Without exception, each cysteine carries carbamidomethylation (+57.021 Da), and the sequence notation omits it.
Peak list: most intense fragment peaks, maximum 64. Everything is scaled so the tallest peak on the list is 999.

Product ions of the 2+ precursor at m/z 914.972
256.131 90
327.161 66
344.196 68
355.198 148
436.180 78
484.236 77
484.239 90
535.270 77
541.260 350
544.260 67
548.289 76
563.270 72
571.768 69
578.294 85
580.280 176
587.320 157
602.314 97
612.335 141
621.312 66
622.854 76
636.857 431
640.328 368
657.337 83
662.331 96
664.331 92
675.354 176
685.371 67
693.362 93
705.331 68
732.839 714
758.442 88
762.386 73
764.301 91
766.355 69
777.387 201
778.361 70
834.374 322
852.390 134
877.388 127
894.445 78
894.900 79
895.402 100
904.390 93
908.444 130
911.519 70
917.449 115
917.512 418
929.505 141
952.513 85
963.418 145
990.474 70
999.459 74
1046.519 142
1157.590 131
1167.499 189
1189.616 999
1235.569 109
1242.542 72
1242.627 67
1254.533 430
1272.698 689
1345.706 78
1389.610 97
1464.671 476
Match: [Delta:H(2)C(2)]-TQVEGVPLALCQFQGR
How sure: low
Precursor neutral mass: 1827.929 Da
Marked peaks:
y7 908.444
y10 1189.616
y12 1345.706
b2 256.131
b3 355.198
b4 484.239
b5 541.260
b6 640.328
a6 612.335

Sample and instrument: The sample originates from Arabidopsis thaliana. Sample details: extract: IgG bead affinity purification, in-gel tryptic digest. Enzyme: trypsin. The peptides were measured on maXis.